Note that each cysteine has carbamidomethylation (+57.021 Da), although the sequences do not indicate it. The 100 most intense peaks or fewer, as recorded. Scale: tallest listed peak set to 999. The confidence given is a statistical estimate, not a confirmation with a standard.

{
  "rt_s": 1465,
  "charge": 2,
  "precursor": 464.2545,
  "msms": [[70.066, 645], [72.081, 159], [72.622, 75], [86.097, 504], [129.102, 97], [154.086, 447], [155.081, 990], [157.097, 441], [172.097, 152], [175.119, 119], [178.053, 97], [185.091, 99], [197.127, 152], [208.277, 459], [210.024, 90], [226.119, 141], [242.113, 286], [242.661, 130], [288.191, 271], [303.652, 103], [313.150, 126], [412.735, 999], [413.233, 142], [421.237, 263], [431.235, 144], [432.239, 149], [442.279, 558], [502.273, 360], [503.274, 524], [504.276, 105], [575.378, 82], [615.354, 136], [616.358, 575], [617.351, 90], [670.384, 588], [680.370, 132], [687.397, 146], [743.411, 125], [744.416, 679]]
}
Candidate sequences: {"SPGALAGQAR": 0.99}
PTMs: none | Calculated monoisotopic mass: 926.4934 Da | Precursor mass error: +1.2 ppm | Intensity explained: 27% | Bond coverage: 6 of 9 | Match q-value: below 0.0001 | Stretches of unproven order: S1-P2, G7-A9
Ions assigned:
70.07 → P immonium
86.10 → L/I immonium
157.10 → a2
175.12 → y1
185.09 → b2
226.12 → int(PGA)
242.11 → b3
313.15 → b4
431.24 → y4
502.27 → y5
615.35 → y6
743.41 → y8

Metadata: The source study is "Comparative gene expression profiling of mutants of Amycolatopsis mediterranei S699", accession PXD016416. The specimen is from Amycolatopsis mediterranei S699. The sample: material: cells. Proteins were proteolysed with trypsin. Tandem mass spectra were obtained on Q Exactive.